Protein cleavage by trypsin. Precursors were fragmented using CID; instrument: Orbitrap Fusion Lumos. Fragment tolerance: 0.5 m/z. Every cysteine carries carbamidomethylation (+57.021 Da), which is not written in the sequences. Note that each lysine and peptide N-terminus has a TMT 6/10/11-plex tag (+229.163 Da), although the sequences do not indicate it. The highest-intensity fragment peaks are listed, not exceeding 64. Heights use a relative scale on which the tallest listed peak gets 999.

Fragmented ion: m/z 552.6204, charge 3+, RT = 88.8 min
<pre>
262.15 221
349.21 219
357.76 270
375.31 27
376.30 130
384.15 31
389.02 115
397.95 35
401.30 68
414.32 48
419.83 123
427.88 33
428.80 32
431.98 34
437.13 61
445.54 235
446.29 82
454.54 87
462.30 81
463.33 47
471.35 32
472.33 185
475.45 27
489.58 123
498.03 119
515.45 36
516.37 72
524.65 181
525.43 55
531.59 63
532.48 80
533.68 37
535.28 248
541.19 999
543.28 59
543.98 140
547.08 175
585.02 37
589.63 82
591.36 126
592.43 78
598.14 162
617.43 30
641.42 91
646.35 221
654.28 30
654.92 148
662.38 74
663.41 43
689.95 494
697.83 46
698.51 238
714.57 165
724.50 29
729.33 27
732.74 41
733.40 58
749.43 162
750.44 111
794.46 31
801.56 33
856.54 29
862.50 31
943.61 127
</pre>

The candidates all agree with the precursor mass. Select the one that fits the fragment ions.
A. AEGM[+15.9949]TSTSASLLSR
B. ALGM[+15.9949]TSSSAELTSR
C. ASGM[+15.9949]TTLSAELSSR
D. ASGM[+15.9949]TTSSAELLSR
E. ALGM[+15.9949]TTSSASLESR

C, which is ASGM[+15.9949]TTLSAELSSR. Matched ions (b and y): 5 for A, 3 for B, 13 for C, 9 for D and 7 for E.

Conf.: 99%
Annotation:
| m/z | ion |
|---|---|
| 262.15 | y2 |
| 349.21 | y3 |
| 749.43 | y7 |
| 591.36 | y5 |
| 498.03 | b8^2 |
| 454.54 | b7^2 |
| 462.30 | y4 |
| 662.38 | y6 |
| 431.98 | y8^2 |
| 794.46 | b6 |
| 862.50 | y8 |
| 375.31 | y7^2 |